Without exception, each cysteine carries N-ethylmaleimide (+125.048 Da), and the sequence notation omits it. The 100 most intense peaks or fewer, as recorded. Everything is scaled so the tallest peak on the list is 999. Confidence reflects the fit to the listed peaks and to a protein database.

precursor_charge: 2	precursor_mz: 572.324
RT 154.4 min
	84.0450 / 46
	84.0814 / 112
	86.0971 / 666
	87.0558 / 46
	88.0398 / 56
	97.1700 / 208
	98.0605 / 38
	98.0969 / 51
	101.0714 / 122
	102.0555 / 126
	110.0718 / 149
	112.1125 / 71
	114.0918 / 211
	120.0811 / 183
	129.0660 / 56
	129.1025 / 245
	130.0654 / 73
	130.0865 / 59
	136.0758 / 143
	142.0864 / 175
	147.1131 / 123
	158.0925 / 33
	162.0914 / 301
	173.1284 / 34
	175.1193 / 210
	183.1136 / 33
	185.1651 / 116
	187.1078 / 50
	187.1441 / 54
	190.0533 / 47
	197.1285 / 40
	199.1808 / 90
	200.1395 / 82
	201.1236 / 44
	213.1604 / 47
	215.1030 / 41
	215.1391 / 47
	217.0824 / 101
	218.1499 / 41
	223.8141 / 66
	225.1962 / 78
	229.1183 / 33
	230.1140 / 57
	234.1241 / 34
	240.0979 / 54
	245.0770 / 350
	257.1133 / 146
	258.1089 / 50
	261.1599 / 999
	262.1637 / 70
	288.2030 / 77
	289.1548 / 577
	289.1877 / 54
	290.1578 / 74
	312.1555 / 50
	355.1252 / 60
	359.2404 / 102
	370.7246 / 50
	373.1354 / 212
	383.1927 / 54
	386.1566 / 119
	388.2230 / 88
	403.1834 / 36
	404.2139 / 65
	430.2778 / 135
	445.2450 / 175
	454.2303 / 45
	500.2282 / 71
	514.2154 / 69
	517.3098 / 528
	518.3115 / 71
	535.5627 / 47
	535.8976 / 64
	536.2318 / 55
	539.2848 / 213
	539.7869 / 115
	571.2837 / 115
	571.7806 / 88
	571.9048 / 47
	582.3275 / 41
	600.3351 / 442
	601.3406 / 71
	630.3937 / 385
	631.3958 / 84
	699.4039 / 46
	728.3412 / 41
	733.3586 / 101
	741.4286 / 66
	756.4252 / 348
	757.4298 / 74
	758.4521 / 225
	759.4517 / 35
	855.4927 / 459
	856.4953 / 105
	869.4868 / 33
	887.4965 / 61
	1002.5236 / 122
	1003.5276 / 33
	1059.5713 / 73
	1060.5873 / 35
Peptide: (+26)-VYVGVPVDAAK [0.85]
Modified residues: an acetaldehyde adduct on the N-terminus | Share of listed intensity explained: 38% | Bonds covered: 8 of 10 | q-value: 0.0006 | Organism: Drosophila melanogaster | Order taken from the database: V1-Y2, P6-V7
Annotated peaks:
84.08 → imm K-NH3
88.04 → imm D
98.10 → a1
129.10 → y1-H2O
130.09 → y1-NH3
136.08 → imm Y
147.11 → y1
200.14 → y2-H2O
201.12 → y2-NH3
218.15 → y2
258.11 → internal DAA
261.16 → a2
262.16 → a2 13C
289.15 → b2
289.19 → y3
290.16 → b2 13C
312.16 → internal PVD
383.19 → internal PVDA
388.22 → b3
404.21 → y4
445.25 → b4
454.23 → internal PVDAA
582.33 → y6-H2O
600.34 → y6
601.34 → y6 13C
699.40 → y7
756.43 → y8
757.43 → y8 13C
855.49 → y9
856.50 → y9 13C

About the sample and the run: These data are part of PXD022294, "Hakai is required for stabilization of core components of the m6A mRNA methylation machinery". The analysed material came from Drosophila melanogaster. Conditions of this sample: strain: S2R+; material: cells; genotype: control knockdown (lacZ dsRNA). Protease used: trypsin. Acquisition: HCD on Q Exactive Plus.